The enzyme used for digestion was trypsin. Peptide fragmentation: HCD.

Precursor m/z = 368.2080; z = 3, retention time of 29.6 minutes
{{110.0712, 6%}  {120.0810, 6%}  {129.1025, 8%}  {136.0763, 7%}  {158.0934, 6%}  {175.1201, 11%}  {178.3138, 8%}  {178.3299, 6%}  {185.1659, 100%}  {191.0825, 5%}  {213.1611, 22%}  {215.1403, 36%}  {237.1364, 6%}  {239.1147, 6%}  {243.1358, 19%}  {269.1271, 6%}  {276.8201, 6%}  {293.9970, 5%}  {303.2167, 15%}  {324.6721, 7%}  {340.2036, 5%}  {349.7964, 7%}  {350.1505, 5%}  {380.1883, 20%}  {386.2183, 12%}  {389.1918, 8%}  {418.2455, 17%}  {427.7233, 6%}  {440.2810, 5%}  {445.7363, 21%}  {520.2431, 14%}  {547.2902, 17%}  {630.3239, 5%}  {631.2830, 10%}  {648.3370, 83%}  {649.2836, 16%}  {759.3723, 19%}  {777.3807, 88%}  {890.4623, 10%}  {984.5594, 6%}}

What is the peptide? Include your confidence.
- LVIETEDRK [very high]

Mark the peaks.
185.1659  a2
777.3807  y6
648.3370  y5
215.1403  internal IE-CO
213.1611  b2
445.7363  y7++
380.1883  y6-H2O++
243.1358  internal IE
759.3723  y6-H2O
547.2902  y4
418.2455  y3
303.2167  y2
890.4623  y7
129.1025  y1-H2O
389.1918  y6++
324.6721  y5++
630.3239  y5-H2O

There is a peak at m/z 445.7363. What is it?
m/z 445.7363 corresponds to y7++, i.e. the last 7 residues (IETEDRK), charge 2+.

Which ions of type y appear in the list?
y2, y3, y4, y5, y6 and y7.

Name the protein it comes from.
Heat shock protein 70 family (Rt10032_c21g6535, A0A511KQ69, Rhodotorula toruloides), residues 577 to 585; the same sequence is also encoded elsewhere (other genes: 2).

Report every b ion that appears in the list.
b2.